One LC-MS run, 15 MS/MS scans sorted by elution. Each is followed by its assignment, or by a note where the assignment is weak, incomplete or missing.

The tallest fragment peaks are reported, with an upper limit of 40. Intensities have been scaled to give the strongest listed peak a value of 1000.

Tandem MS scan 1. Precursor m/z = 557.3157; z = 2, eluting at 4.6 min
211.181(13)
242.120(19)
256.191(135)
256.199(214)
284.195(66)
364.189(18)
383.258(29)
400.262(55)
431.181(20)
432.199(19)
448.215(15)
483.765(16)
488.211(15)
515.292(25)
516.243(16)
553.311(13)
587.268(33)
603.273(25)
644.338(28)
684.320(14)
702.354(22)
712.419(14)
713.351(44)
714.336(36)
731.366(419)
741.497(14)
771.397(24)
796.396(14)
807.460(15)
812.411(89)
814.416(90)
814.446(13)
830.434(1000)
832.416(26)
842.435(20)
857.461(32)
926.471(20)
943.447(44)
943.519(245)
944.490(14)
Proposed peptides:
#1 [Carbamidomethyl]-LIVSEDRPK (highly likely)
Error: -1.9 ppm
Ions assigned: 256.199 = a(2), 284.195 = b(2), 400.262 = y(3), 488.211 = int(SEDR), 515.292 = y(4), 644.338 = y(5), 713.351 = y(6)-18, 714.336 = y(6)-17, 731.366 = y(6), 830.434 = y(7), 943.519 = y(8)

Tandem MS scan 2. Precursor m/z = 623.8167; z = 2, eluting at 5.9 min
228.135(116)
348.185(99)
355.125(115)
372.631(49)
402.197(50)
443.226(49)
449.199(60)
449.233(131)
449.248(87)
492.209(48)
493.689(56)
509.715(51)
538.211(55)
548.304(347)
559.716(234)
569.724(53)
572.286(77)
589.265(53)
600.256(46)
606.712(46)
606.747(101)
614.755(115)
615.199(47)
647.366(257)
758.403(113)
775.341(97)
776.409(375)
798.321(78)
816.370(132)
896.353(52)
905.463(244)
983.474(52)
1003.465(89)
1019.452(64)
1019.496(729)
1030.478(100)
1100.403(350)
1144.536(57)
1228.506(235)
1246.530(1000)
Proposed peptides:
#1 [Carbamidomethyl]-GLNEEVVTGSGK (more likely than not)
Ions assigned: 228.135 = b(2), 348.185 = y(4), 449.233 = y(5), 548.304 = y(6), 600.256 = b(5), 647.366 = y(7), 758.403 = y(8)-18, 776.409 = y(8), 905.463 = y(9), 1019.496 = y(10)

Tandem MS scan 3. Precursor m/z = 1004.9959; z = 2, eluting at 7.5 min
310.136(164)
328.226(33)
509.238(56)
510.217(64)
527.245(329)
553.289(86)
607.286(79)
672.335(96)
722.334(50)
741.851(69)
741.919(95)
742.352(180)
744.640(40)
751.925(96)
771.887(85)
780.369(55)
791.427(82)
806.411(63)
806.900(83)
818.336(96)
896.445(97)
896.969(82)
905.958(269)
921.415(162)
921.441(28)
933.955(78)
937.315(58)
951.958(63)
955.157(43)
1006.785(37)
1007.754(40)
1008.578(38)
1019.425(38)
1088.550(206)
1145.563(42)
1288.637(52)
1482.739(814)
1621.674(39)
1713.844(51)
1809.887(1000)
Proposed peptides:
#1 [Carbamidomethyl]-AAPTEPPEAPEATAAGGVTSK (less likely)
Ions assigned: 509.238 = b(5)-18, 527.245 = b(5), 791.427 = y(9), 806.411 = y(17)^2+, 896.445 = y(19)-18^2+, 921.441 = b(9), 1088.550 = y(12), 1288.637 = y(14), 1482.739 = y(16), 1809.887 = y(19)

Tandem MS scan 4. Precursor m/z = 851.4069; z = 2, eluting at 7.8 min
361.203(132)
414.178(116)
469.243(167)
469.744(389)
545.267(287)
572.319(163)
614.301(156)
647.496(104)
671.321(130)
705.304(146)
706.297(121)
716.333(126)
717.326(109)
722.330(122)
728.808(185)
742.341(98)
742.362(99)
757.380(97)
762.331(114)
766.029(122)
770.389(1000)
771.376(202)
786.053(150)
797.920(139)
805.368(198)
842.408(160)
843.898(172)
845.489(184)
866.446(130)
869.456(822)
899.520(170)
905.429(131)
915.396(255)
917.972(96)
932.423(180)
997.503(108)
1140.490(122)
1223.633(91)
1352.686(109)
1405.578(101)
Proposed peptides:
#1 [Carbamidomethyl]-ITC[Carbamidomethyl]LC[Carbamidomethyl]QVPQNAANR (less likely)
Ions assigned: 414.178 = b(3)-18, 545.267 = b(4), 705.304 = b(5), 770.389 = y(7), 842.408 = precursor-18^2+, 869.456 = y(8), 915.396 = b(7)-17, 932.423 = b(7), 997.503 = y(9), 1140.490 = b(9)-17

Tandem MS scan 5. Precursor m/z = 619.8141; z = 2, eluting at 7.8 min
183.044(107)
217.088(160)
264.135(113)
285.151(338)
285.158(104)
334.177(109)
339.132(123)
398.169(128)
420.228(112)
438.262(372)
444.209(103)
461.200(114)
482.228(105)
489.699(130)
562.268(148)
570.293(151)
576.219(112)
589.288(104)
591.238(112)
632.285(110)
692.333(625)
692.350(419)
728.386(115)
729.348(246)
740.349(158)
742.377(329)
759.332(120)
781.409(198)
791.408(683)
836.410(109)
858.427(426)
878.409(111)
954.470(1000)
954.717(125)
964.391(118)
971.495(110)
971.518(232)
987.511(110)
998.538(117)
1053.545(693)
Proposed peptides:
#1 [Carbamidomethyl]-GAVYVSEELSK (less likely)
Ions assigned: 285.158 = b(3), 334.177 = int(AVY), 692.350 = y(6), 791.408 = y(7), 954.470 = y(8), 1053.545 = y(9)

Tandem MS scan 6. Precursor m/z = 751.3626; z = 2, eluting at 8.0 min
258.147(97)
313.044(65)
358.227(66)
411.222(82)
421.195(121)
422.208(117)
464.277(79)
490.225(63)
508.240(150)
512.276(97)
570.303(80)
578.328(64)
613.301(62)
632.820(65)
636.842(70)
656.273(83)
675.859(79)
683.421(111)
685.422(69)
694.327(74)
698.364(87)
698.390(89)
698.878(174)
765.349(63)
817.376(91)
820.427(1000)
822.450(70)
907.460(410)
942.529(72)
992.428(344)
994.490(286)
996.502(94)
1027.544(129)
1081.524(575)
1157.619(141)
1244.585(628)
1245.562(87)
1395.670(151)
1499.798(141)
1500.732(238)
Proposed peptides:
#1 [Carbamidomethyl]-SLYSSSPGGAYVTR (less likely)
Ions assigned: 258.147 = b(2), 490.225 = b(4)-18, 508.240 = b(4), 820.427 = y(8), 907.460 = y(9), 994.490 = y(10), 1081.524 = y(11), 1244.585 = y(12)

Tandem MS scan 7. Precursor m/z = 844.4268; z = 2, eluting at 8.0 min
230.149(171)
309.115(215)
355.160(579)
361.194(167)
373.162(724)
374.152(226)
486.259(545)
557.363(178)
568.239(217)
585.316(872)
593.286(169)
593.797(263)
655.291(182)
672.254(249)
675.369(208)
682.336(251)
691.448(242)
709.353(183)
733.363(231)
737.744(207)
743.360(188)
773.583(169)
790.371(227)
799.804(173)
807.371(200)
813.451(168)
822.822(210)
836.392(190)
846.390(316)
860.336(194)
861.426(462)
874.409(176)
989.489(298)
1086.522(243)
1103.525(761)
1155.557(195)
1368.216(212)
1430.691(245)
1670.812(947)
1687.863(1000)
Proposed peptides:
#1 [Carbamidomethyl]-VTDLVNQQQSLEEK (about even)
Ions assigned: 230.149 = a(2), 355.160 = b(3)-18, 373.162 = b(3), 486.259 = b(4), 585.316 = b(5), 593.286 = y(10)-17^2+, 682.336 = b(6)-17, 733.363 = y(6), 861.426 = y(7), 989.489 = y(8), 1086.522 = y(9)-17, 1103.525 = y(9), 1430.691 = y(12)

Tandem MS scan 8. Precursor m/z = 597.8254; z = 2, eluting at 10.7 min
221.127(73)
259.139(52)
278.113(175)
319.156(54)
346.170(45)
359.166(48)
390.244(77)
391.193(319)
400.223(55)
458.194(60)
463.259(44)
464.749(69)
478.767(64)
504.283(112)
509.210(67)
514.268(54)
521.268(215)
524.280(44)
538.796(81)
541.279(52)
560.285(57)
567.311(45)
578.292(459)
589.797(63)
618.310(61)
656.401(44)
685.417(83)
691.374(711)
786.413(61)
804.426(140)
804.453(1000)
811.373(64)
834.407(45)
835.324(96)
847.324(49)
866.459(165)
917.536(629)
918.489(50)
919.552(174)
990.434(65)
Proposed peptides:
#1 [Carbamidomethyl]-GYLLIGSATSR (more likely than not)
Ions assigned: 278.113 = b(2), 346.170 = y(3)-17, 391.193 = b(3), 504.283 = b(4), 521.268 = y(5), 560.285 = y(6)-18, 578.292 = y(6), 691.374 = y(7), 804.453 = y(8), 917.536 = y(9)

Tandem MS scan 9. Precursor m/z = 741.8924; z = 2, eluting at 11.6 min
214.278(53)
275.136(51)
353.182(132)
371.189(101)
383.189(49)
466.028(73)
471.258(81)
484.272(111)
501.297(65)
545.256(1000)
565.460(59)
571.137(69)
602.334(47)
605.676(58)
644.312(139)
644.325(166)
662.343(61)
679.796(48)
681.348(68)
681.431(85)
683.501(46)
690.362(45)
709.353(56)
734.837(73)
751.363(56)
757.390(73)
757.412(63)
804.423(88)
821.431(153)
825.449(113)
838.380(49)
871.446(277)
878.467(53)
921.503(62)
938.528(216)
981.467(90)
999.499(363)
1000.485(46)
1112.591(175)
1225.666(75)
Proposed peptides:
#1 EQLIQNLVPED[Carbamidomethyl]K (about even)
#2 EQLIQNLVPE[Carbamidomethyl]DK (less likely)
The fragments leave the site open.
Ions assigned (top candidate): 353.182 = b(3)-18, 371.189 = b(3), 484.272 = b(4), 545.256 = y(4), 644.325 = y(5), 709.353 = b(6)-17, 757.412 = y(6), 821.431 = b(7)-18, 871.446 = y(7), 921.503 = b(8)-17, 938.528 = b(8), 999.499 = y(8), 1112.591 = y(9), 1225.666 = y(10)

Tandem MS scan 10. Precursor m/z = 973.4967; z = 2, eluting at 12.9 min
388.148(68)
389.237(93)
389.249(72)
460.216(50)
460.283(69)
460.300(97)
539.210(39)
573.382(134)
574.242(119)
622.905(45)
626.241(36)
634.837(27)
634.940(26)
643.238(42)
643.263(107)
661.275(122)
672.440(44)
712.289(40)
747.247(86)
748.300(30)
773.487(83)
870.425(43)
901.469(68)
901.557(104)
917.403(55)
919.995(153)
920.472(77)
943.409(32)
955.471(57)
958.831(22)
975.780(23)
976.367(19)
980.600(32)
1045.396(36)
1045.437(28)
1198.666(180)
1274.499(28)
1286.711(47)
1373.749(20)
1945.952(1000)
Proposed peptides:
#1 [Carbamidomethyl]-ASVGSDSSPAEQTVLATLR (more likely than not)
Ions assigned: 389.249 = y(3), 460.283 = y(4), 573.382 = y(5), 574.242 = b(6), 634.837 = y(12)-17^2+, 643.263 = b(7)-18, 661.275 = b(7), 672.440 = y(6), 748.300 = b(8), 773.487 = y(7), 901.557 = y(8), 1045.437 = b(11), 1198.666 = y(11)

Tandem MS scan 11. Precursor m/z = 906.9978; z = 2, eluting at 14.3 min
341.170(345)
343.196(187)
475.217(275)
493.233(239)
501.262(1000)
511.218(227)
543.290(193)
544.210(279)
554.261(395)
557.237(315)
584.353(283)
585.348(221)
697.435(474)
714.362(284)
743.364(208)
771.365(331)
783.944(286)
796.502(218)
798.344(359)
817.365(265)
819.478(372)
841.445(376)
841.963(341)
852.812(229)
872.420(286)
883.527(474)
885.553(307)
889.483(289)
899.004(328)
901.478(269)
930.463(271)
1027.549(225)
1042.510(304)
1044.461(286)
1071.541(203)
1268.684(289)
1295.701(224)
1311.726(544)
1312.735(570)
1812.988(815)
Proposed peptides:
#1 SSAAALSNN[Deamidated]LSVLQLPAR (about even)
#2 SSAAALSN[Deamidated]NLSVLQLPAR (less likely)
The fragments leave the site open.
Ions assigned (top candidate): 343.196 = int(AALS), 501.262 = b(6), 584.353 = y(5), 697.435 = y(6), 796.502 = y(7), 817.365 = b(9), 883.527 = y(8), 930.463 = b(10), 1295.701 = y(12)-17, 1312.735 = y(12), 1812.988 = precursor

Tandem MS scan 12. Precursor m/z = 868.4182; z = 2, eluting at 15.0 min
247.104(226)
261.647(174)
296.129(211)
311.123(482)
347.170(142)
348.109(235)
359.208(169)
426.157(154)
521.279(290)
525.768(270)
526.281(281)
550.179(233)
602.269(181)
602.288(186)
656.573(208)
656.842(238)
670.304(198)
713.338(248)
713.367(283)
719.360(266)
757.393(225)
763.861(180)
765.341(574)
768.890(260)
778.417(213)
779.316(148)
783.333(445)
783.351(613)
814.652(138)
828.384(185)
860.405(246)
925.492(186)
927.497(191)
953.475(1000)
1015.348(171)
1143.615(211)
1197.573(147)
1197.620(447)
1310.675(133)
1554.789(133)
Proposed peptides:
#1 [Carbamidomethyl]-IISAHPNYPFLDEY (less likely)
Ions assigned: 311.123 = y(2), 426.157 = y(3), 521.279 = int(YPFL), 525.768 = b(9)^2+, 713.367 = b(12)^2+, 765.341 = y(6)-18, 768.890 = b(13)-18^2+, 783.351 = y(6), 925.492 = a(8), 953.475 = b(8), 1197.620 = b(10), 1310.675 = b(11), 1554.789 = b(13)

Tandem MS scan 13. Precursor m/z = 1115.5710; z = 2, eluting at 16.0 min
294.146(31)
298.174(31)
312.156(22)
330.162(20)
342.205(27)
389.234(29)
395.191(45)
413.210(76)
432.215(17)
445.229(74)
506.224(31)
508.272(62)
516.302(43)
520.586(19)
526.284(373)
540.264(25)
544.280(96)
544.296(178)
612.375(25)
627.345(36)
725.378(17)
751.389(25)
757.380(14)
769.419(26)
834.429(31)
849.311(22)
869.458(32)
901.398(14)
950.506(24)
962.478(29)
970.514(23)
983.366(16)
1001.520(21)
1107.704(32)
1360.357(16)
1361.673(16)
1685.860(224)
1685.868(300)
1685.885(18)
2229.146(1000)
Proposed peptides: unknown

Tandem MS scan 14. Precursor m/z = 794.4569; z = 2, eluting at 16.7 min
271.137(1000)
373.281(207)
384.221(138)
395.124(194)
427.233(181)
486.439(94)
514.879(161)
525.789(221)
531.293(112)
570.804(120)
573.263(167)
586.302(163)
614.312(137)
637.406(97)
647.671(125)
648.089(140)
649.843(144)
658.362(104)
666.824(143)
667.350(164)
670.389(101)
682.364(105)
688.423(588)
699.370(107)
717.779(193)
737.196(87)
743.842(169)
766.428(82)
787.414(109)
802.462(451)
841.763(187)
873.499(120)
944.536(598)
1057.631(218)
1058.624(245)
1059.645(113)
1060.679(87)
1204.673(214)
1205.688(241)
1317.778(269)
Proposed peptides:
#1 [Carbamidomethyl]-GGVLFIAANESVLLK (more likely than not)
Ions assigned: 271.137 = b(3), 373.281 = y(3), 384.221 = b(4), 531.293 = b(5), 688.423 = y(6), 802.462 = y(7), 873.499 = y(8), 944.536 = y(9), 1057.631 = y(10), 1204.673 = y(11), 1317.778 = y(12)

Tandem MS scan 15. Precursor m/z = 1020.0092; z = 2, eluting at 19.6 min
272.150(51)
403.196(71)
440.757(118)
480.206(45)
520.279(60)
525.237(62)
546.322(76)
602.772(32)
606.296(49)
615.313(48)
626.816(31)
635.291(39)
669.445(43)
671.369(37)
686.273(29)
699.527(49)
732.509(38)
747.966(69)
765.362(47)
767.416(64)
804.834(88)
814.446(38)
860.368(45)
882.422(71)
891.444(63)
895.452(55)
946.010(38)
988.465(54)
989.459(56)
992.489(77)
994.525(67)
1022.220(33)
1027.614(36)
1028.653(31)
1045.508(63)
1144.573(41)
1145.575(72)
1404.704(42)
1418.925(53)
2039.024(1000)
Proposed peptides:
#1 [Carbamidomethyl]-VTYVDFLVYDVLDQHR (about even)
Ions assigned: 403.196 = b(3)-18, 520.279 = b(4), 767.416 = y(6), 891.444 = y(14)^2+, 895.452 = b(7), 994.525 = b(8), 1045.508 = y(8), 1144.573 = y(9), 2039.024 = precursor

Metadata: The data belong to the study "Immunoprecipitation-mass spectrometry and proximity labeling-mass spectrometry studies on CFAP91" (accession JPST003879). The sample material stems from Mus musculus. Experimental condition: method: nanoLC-MS/MS, timsTOF Pro. Proteins were subjected to digestion with trypsin.